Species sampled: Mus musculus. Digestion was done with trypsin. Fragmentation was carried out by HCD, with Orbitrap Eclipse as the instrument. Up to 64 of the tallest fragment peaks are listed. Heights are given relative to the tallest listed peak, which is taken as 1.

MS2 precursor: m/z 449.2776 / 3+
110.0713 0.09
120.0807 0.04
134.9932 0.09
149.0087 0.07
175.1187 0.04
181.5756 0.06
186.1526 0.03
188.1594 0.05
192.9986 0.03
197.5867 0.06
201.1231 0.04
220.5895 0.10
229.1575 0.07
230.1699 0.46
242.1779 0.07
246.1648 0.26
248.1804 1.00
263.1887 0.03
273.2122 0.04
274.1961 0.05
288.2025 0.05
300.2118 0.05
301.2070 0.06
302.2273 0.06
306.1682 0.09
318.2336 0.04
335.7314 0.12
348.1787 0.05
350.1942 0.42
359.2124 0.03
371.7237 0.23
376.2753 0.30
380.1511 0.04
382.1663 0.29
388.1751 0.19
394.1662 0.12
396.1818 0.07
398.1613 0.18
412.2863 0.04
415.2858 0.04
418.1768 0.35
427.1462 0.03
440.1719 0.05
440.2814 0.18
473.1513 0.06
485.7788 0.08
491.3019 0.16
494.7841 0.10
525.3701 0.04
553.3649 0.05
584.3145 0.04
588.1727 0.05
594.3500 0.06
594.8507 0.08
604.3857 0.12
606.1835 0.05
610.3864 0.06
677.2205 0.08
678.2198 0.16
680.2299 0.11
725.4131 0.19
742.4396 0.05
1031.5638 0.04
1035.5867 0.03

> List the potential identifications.
[TMT6plex]-ARIGDLDK[TMT6plex] (0.99)

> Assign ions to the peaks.
229.1575 = b(2)(2+), 230.1699 = cleaved tag, 273.2122 = a(1), 301.2070 = b(1), 371.7237 = b(5)(2+), 376.2753 = y(1), 440.2814 = b(2)-17, 485.7788 = b(7)(2+), 491.3019 = y(2), 553.3649 = b(3)-17, 604.3857 = y(3), 610.3864 = b(4)-17, 725.4131 = b(5)-17, 742.4396 = b(5)

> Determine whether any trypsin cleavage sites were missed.
1 altogether: after R2.

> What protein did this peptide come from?
Gamma-aminobutyric acid receptor-associated protein (Gabarap, Q9DCD6), residues 39 to 46.

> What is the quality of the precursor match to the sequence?
The mass error is -1.6 ppm, as the calculated m/z is 449.2783.